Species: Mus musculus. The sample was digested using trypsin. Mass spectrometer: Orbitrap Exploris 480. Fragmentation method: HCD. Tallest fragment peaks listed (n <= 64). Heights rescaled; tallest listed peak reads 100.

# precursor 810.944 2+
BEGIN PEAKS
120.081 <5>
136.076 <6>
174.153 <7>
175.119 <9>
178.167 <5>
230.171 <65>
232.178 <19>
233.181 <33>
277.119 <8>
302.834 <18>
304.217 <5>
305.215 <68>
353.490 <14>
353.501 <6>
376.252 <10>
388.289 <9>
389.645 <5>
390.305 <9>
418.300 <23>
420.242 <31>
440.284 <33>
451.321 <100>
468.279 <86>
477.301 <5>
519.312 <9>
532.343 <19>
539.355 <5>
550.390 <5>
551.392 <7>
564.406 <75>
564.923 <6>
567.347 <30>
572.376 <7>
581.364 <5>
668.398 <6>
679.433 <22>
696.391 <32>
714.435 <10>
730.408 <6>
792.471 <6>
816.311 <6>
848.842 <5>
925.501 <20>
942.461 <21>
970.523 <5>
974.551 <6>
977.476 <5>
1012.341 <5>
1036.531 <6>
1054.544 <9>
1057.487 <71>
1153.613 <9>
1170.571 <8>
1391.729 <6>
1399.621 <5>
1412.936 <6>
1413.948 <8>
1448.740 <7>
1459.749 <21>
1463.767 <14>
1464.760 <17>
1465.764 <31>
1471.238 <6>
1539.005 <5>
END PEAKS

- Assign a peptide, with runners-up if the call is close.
  [+304.2071]-YVEDMDLK[+304.2071] (confidence 0.99)

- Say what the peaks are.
  136.076 -> Y immonium, 305.215 -> cleaved tag, 440.284 -> a1, 451.321 -> y1, 468.279 -> b1, 539.355 -> a2, 564.406 -> y2, 567.347 -> b2, 668.398 -> a3, 679.433 -> y3, 696.391 -> b3, 925.501 -> y5, 942.461 -> b5, 1036.531 -> y6-H2O, 1054.544 -> y6, 1057.487 -> b6, 1153.613 -> y7, 1170.571 -> b7

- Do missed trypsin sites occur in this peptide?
  None.